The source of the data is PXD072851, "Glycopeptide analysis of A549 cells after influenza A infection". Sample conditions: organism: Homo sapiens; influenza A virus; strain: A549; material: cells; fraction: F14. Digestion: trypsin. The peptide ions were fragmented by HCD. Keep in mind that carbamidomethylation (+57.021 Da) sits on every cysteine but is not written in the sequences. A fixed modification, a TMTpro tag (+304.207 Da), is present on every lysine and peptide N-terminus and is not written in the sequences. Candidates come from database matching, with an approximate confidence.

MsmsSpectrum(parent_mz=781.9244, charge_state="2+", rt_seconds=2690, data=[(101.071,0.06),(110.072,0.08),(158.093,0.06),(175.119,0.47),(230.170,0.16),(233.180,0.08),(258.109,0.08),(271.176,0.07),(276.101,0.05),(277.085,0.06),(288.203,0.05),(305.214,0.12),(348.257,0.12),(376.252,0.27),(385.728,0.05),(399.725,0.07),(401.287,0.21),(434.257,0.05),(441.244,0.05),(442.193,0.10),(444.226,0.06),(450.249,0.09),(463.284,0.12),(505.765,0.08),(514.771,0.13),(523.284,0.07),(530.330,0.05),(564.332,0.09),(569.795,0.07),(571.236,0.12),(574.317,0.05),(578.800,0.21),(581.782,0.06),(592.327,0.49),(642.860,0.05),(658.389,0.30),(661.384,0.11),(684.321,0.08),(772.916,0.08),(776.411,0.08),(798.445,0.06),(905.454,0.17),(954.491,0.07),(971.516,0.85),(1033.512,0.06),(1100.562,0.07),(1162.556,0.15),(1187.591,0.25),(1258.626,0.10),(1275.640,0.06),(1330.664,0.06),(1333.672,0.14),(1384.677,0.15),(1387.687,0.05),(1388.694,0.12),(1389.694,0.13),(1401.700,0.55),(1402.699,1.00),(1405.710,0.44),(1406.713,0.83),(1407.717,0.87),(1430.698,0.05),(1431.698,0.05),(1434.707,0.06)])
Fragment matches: 175.12 y1, 288.20 y2, 401.29 y3, 530.33 y4, 658.39 y5, 971.52 y8, 1100.56 y9, 1187.59 y10, 376.25 b1, 463.28 b2, 592.33 b3, 776.41 b5, 905.45 b6, 1033.51 b7, 1162.56 b8, 1275.64 b9, 158.09 y1-NH3, 271.18 y2-NH3, 954.49 y8-NH3, 574.32 b3-H2O, 348.26 a1, 564.33 a3, 772.92 prec-H2O++, 442.19 int. PSEQ, 571.24 int. PSEQE, 684.32 int. PSEQEL, 101.07 imm(Q), 305.21 whole tag
Match: ASEPSEQELLR
How sure: near certain
Mods: only the fixed ones | Precursor mass error: +4.5 ppm | Explained intensity: 43% | Bonds covered: 9 of 10 | From protein: NADPH--cytochrome P450 reductase (POR, P16435) | Protein positions: 393-403 | Protein's organism: Homo sapiens | Neutral mass: 1561.834 Da | Order not shown by the fragments: P4-S5